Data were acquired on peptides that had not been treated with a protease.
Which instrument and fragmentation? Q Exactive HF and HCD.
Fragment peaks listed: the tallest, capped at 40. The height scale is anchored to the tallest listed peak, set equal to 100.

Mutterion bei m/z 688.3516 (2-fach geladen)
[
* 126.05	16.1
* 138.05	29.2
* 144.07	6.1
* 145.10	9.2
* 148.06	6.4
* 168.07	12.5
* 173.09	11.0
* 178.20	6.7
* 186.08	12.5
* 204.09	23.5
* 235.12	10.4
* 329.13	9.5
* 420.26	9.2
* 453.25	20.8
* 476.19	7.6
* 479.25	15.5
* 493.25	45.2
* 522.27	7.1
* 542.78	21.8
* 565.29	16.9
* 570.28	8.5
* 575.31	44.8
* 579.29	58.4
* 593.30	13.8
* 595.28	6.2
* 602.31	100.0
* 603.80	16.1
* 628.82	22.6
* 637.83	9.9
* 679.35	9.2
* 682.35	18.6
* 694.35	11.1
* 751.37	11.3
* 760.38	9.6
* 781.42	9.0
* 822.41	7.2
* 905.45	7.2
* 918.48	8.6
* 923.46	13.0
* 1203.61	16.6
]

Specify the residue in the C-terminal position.
T, that is, threonine.

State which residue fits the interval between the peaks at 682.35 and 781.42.
The gap amounts to 99.07; the matching residue is valine (V) at residue mass 99.07.

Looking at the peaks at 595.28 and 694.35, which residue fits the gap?
Delta = 99.07; match: valine (V) (residue mass 99.07).

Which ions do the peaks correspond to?
453.25 = y4, 682.35 = y7, 781.42 = y8, 918.48 = y9, 1203.61 = y12, 602.31 = y12++, 637.83 = y13++, 173.09 = b2, 595.28 = b6, 694.35 = b7, 751.37 = b8, 822.41 = b9, 923.46 = b10, 579.29 = b12++, 628.82 = b13++, 593.30 = y12-H2O++, 905.45 = b10-H2O, 570.28 = b12-H2O++, 145.10 = a2, 679.35 = precursor-H2O++, 235.12 = internal PH, 522.27 = internal PTSHV

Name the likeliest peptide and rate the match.
TAPTSHVGATPHVT
Assignment confidence: very high, 99%